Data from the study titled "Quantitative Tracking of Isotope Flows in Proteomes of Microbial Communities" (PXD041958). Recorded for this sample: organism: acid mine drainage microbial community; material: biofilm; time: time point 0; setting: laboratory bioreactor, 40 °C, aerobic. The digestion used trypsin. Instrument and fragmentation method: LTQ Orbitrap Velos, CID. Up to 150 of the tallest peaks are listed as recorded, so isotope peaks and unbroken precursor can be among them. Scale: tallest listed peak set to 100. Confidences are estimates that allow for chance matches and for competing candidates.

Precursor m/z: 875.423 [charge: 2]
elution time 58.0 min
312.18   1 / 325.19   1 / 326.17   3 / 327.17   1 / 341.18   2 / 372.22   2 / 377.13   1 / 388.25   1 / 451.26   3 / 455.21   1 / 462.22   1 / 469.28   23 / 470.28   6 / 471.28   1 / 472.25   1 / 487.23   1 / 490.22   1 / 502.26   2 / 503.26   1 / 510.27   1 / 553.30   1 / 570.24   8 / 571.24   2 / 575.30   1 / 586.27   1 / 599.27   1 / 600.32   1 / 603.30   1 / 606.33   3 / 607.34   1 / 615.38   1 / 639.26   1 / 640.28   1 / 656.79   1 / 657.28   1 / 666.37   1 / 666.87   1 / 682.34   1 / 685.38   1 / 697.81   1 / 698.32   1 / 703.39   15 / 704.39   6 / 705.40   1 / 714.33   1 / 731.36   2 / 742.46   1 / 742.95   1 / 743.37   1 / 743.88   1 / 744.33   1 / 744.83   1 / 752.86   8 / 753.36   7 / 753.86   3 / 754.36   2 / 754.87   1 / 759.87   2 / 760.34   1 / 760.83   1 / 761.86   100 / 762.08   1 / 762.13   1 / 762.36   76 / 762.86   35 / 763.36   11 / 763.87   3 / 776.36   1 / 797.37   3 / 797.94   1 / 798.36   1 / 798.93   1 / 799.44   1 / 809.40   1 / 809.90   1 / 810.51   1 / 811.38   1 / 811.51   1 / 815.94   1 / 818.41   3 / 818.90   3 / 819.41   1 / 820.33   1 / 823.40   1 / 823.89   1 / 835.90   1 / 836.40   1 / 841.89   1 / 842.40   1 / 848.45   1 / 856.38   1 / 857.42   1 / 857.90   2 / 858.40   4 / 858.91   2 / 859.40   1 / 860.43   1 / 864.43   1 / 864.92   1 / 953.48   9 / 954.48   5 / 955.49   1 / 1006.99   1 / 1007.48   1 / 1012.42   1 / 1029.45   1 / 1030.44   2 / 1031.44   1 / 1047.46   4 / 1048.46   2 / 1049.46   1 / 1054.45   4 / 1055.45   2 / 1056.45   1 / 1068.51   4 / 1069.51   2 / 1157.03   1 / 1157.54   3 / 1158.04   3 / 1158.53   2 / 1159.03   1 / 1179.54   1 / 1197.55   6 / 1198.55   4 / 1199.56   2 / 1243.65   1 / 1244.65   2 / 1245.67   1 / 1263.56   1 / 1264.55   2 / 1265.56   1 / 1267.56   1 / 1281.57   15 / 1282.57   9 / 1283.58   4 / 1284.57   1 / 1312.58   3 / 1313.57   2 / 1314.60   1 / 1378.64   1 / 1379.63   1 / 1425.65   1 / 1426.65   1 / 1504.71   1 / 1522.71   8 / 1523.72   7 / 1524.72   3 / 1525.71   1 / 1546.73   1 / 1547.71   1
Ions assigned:
  372.22 y4
  469.28 y5 +P
  606.33 y6 +H
  703.39 y7 +P
  953.48 y9 +SY
  1068.51 y10 +D
  1197.55 y11 +E
  599.27 y11++
  1312.58 y12 +D
  656.79 y12++
  1425.65 y13 +L
  1522.71 y14 +P
  761.86 y14++
  818.41 y15++ +L
  325.19 b3 +NLP
  553.30 b5 +LD
  682.34 b6 +E
  797.37 b7 +D
  1047.46 b9 +SY
  1281.57 b11 +PH
  1546.73 b14 +PPA
  1179.54 y11-H2O
  1504.71 y14-H2O
  752.86 y14-H2O++
  809.40 y15-H2O++
  1029.45 b9-H2O
  1030.44 b9-NH3
  1263.56 b11-H2O
  1264.55 b11-NH3
  326.17 internal-PLD
  455.21 internal-PLDE
  570.24 internal-PLDED
  327.17 internal-PLD isotope
  470.28 y5 isotope
  471.28 y5 2nd isotope
  571.24 internal-PLDED isotope
  607.34 y6 isotope
  704.39 y7 isotope
  705.40 y7 2nd isotope
  753.36 y14-H2O++ isotope
  753.86 y14-H2O++ 2nd isotope
  754.36 y14-H2O++ 3rd isotope
  762.36 y14++ isotope
  762.86 y14++ 2nd isotope
  763.36 y14++ 3rd isotope
  809.90 y15-H2O++ isotope
  818.90 y15++ isotope
  954.48 y9 isotope
  955.49 y9 2nd isotope
  1031.44 b9-NH3 isotope
  1048.46 b9 isotope
  1049.46 b9 2nd isotope
  1069.51 y10 isotope
  1198.55 y11 isotope
  1199.56 y11 2nd isotope
  1265.56 b11-NH3 isotope
  1282.57 b11 isotope
  1283.58 b11 2nd isotope
  1284.57 b11 3rd isotope
  1313.57 y12 isotope
  1426.65 y13 isotope
  1523.72 y14 isotope
  1524.72 y14 2nd isotope
Suggested sequence: NLPLDEDSYPHPPAGK, very high, 99%
Mods: none
Elemental formula: C78H116N20O26
Theoretical neutral mass: 1748.8370 Da
Backbone bonds with an ion: 12 of 15
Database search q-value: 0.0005
Residues the ladder does not order: S8-Y9, P13-A14, G15-K16